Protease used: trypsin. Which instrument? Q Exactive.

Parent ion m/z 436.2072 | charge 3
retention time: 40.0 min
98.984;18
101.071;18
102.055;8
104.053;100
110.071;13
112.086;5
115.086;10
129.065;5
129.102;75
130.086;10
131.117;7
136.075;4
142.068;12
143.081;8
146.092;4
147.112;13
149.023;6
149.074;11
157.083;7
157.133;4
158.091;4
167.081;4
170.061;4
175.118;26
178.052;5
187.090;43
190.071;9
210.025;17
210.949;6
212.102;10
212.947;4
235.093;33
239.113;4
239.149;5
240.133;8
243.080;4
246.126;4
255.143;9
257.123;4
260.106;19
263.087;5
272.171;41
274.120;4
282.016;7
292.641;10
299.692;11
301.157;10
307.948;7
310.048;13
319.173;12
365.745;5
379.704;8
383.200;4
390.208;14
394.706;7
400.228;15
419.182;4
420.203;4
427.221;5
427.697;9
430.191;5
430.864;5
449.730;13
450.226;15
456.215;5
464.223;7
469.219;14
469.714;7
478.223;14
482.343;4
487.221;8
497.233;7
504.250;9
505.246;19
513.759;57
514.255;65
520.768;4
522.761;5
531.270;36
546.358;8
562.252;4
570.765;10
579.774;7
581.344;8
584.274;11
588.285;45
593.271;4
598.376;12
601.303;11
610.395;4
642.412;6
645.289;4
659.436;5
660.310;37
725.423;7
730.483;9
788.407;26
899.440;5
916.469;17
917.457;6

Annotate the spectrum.
* 147.112 = y1 +K
* 504.250 = y4 +EMP
* 916.469 = y7 +RQQ
* 522.761 = y8++ +Q
* 588.285 = y9++ +M
* 263.087 = b2 +MM
* 129.102 = y1-H2O
* 130.086 = y1-NH3
* 487.221 = y4-NH3
* 899.440 = y7-NH3
* 449.730 = y7-H2O++
* 450.226 = y7-NH3++
* 513.759 = y8-H2O++
* 514.255 = y8-NH3++
* 579.774 = y9-NH3++
* 235.093 = a2
* 101.071 = immonium Q
* 102.055 = immonium E
* 104.053 = immonium M
* 112.086 = immonium R-NH3

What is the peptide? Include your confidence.
MMQRQQEMPK
Confidence: probable